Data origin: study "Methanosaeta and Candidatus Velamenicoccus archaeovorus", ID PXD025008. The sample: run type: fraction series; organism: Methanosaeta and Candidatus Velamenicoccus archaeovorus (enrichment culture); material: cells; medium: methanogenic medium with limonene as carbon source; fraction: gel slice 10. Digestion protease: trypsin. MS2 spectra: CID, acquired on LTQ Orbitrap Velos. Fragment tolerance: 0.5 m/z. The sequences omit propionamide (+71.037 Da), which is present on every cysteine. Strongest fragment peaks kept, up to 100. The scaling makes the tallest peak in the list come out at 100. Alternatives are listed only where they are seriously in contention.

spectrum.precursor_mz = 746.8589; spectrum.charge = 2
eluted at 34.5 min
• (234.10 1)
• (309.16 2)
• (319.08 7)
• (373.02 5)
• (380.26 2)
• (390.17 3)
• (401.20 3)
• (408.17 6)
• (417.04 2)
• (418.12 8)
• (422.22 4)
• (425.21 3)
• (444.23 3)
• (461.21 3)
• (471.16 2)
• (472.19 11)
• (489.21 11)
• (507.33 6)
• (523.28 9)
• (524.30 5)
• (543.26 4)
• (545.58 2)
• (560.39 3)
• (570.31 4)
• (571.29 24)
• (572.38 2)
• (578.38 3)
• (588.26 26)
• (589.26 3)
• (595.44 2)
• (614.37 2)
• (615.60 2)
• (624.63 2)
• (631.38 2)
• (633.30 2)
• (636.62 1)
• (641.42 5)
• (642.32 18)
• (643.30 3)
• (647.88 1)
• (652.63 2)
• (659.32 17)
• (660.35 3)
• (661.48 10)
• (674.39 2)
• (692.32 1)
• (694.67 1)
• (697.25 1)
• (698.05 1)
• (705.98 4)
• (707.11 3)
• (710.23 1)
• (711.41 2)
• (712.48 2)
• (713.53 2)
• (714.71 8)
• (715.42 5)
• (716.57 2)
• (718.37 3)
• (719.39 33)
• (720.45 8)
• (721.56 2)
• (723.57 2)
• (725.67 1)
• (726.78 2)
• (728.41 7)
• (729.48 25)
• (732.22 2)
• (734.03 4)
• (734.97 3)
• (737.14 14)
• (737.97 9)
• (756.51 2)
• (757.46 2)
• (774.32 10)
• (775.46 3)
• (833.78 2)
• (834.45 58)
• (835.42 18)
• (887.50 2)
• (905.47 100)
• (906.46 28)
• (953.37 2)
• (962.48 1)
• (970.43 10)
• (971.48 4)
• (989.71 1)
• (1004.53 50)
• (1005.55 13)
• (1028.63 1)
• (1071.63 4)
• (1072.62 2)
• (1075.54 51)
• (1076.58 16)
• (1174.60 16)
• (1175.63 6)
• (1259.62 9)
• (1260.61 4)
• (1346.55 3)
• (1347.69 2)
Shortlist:
#1 GNM(ox)VAVADPVTGMSK (99%)
Matched intensity: 78%; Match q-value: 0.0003; Measured neutral mass: 1491.703 Da
Peaks accounted for: y2 234.10, y4 422.22, y5 523.28, y7 719.39, y8 834.45, y9 905.47, y10 1004.53, y11 1075.54, y12 1174.60, y13++ 661.48, y14++ 718.37, b3 319.08, b4 418.12, b5 489.21, b6 588.26, b7 659.32, b8 774.32, b10 970.43, b11 1071.63, b13 1259.62, b14 1346.55, b4-NH3 401.20, b5-H2O 471.16, b5-NH3 472.19, b6-H2O 570.31, b6-NH3 571.29, b7-H2O 641.42, b7-NH3 642.32, a4 390.17, a5 461.21, a6 560.39, b6-NH3 iso1 572.38, b6 iso1 589.26, b7-NH3 iso1 643.30, b7 iso1 660.35, y7 iso1 720.45, b8 iso1 775.46, y8 iso1 835.42, y9 iso1 906.46, b10 iso1 971.48, y10 iso1 1005.55, b11 iso1 1072.62, y11 iso1 1076.58, y12 iso1 1175.63, b13 iso1 1260.61, b14 iso1 1347.69